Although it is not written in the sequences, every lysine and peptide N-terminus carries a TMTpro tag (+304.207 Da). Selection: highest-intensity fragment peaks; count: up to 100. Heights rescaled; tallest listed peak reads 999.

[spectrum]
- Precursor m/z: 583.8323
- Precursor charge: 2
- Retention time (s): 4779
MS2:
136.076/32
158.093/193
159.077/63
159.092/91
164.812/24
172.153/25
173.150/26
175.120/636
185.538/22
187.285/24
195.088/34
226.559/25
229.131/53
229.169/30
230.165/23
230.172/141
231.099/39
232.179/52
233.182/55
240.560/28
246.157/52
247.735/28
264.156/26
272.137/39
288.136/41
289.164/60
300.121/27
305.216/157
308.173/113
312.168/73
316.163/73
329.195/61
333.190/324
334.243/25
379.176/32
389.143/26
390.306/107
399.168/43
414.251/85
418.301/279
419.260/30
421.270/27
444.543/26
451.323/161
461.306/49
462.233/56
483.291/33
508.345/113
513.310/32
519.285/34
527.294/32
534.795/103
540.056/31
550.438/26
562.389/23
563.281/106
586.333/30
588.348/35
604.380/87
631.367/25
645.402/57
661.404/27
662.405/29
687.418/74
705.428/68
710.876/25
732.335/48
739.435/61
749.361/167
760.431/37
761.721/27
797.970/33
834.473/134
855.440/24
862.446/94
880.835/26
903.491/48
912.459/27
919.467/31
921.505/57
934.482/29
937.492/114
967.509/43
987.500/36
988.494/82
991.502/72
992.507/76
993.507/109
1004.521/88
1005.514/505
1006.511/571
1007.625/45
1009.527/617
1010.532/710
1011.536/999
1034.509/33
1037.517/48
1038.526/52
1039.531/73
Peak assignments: 175.120 -> y1 +R, 246.157 -> y2 +A, 333.190 -> y3 +S, 462.233 -> y4 +E, 563.281 -> y5 +T, 749.361 -> y6 +W, 418.301 -> b1 +L, 604.380 -> b2 +W, 705.428 -> b3 +T, 834.473 -> b4 +E, 921.505 -> b5 +S, 158.093 -> y1-NH3, 229.131 -> y2-NH3, 316.163 -> y3-NH3, 732.335 -> y6-NH3, 687.418 -> b3-H2O, 903.491 -> b5-H2O, 390.306 -> a1, 159.092 -> immonium W, 305.216 -> tag ion
Peptide candidates:
#1 LWTESAR: confident
Molecular formula: C46[13C]7H84N12[15N]2O15
Monoisotopic mass: 1165.6416 Da
Backbone bonds with an ion: 6 of 6
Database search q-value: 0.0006
Source protein: Retinol dehydrogenase 13 (Rdh13, Q8CEE7)
Residues: 309-315
Protein's organism: Mus musculus
Precursor neutral mass: 1165.650 Da

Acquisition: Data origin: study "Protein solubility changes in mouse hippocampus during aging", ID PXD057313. Organism: Mus musculus. Experimental condition: run type: fraction series; material: hippocampus; fraction: 1. Digestion enzyme: trypsin. The spectra come from Orbitrap Exploris 480, and fragmentation was by HCD.